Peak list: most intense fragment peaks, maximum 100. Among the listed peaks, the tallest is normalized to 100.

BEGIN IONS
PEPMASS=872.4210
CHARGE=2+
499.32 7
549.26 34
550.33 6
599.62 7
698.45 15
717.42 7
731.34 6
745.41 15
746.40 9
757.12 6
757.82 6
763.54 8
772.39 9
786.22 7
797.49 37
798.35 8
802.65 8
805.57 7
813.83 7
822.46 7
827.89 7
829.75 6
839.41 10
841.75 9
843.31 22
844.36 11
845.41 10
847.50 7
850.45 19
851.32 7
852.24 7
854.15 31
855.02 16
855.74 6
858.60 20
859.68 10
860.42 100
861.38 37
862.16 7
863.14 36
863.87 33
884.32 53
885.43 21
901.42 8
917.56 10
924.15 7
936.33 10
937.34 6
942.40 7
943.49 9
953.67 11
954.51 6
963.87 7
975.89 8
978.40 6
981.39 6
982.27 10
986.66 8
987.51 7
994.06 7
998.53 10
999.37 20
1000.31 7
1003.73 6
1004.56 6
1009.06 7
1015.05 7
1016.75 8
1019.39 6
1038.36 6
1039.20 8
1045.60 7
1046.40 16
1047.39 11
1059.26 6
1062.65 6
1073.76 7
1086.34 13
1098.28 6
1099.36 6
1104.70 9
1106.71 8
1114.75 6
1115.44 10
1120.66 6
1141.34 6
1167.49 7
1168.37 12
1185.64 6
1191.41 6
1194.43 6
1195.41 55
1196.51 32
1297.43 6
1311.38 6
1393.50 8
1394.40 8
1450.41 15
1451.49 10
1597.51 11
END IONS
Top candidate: RTIQFVDWC(+45.99)PTGFK [99%]
Modified residues: methylthio (MMTS) blocking on C9
Molecular formula: C80H118N20O20S2
Calculated monoisotopic mass: 1742.8273 Da
Mass error: +0.1 ppm
Cleavages seen: 6 of 13
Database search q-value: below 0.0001
Precursor neutral mass: 1742.827 Da
Identified fragments: b4 (499.32) | y5 (549.26) | y5 13C (550.33) | y6 (698.45) | a6 (717.42) | b6 (745.41) | b6 13C (746.40) | b7-NH3 (843.31) | b7-NH3 13C (844.36) | b7 (860.42) | b7 13C (861.38) | prec-H2O^2 (863.14) | y7 (884.32) | y7 13C (885.43) | y8-H2O (981.39) | y8-NH3 (982.27) | y8 (999.37) | y8 13C (1000.31) | b8 (1046.40) | b8 13C (1047.39) | a9 (1167.49) | b9 (1195.41) | b9 13C (1196.51) | b11 (1393.50) | b11 13C (1394.40)

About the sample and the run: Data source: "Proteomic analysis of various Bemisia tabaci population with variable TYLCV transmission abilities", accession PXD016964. The sample is from Bemisia tabaci. The sample: material: whole adult insects; medium: cotton seedlings. The protease used was trypsin. Instrument of acquisition: LTQ Orbitrap Velos. Fragment m/z values are accurate only to about 0.5.